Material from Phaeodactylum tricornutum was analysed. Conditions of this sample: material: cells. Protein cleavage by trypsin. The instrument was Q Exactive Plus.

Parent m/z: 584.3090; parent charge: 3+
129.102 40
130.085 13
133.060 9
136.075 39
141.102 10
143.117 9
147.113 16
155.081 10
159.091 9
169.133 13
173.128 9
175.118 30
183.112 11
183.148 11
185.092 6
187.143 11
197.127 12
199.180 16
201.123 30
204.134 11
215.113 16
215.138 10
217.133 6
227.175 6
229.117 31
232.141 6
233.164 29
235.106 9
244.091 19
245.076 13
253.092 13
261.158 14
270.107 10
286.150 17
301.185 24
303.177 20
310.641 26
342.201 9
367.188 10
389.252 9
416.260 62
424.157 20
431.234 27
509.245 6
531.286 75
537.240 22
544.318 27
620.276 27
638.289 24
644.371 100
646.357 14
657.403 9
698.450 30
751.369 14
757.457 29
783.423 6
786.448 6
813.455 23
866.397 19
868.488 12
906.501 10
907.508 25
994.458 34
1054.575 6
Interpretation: no reliable match
Neutral mass: 1749.905 Da